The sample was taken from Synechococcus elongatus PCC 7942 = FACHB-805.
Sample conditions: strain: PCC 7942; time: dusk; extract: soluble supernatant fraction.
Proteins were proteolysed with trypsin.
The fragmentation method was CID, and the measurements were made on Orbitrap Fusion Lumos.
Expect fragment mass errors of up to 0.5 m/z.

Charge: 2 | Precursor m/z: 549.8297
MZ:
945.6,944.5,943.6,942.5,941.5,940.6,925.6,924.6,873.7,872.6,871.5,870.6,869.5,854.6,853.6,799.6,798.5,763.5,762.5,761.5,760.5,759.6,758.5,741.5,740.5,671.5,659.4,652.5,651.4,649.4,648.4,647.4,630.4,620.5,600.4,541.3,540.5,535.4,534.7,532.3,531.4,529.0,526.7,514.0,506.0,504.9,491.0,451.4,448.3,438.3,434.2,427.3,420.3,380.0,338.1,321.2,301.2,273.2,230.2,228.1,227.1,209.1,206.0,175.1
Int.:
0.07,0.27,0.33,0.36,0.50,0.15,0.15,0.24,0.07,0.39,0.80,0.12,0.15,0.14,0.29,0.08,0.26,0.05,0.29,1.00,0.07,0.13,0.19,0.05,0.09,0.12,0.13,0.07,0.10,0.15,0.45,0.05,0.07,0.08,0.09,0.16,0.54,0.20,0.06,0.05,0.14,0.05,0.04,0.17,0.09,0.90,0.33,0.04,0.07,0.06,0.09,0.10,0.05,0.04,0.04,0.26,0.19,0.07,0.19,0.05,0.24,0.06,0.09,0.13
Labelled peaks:
- y1, 175.1
- y2, 338.1
- y3, 451.4
- y5, 651.4
- y6, 798.5
- b1, 301.2
- b2, 448.3
- b3, 535.4
- b4, 648.4
- b5, 761.5
- b6, 924.6
- y2-17, 321.2
- y3-17, 434.2
- b4-18, 630.4
- a1, 273.2
- a2, 420.3
- a4, 620.5
- p-18(2+), 540.5
- b4 M+1, 649.4
- b5 M+1, 762.5
- y6 M+1, 799.6
- b6 M+1, 925.6
Sequence: [+229.1629]-AFSILYR
How sure: very strong
Molecular formula: C50[13C]4H84N11[15N]O12; Monoisotopic mass: 1097.6436 Da; Precursor mass error: +1.1 ppm; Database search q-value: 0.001; From protein: Acyl-[acyl-carrier-protein]--UDP-N-acetylglucosamine O-acyltransferase (Synpcc7942_2371, Q31KL8); Protein's organism: Synechococcus elongatus; Neutral mass: 1097.645 Da; Order not shown by the fragments: none